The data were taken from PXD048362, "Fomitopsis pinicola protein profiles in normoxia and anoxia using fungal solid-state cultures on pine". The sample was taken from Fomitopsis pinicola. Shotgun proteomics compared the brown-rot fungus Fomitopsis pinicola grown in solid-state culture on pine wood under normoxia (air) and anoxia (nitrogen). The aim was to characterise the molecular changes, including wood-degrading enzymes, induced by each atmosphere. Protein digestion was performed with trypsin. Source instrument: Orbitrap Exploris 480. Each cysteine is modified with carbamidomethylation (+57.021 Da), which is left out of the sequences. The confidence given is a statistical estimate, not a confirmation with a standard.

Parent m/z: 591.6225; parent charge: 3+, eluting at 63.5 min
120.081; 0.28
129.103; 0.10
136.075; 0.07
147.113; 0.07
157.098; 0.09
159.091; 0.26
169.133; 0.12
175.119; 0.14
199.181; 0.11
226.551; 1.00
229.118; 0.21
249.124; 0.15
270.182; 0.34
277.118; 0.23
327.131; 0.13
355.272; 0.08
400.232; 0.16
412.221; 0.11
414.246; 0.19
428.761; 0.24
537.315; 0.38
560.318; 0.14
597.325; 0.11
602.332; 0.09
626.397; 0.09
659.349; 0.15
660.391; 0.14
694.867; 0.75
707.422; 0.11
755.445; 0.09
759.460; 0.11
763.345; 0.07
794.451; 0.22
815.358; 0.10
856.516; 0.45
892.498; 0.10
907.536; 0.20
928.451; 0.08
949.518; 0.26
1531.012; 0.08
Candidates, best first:
1. ALAHFDCLWGTTPAGR (confidence 0.90)
Chemical formula: C79H117N23O22S; Calculated monoisotopic mass: 1771.8464 Da; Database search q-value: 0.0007
Peak labels: 175.119 = y1, 400.232 = y4, 602.332 = y6, 659.349 = y7, 815.358 = b7, 928.451 = b8, 120.081 = immonium F, 159.091 = immonium W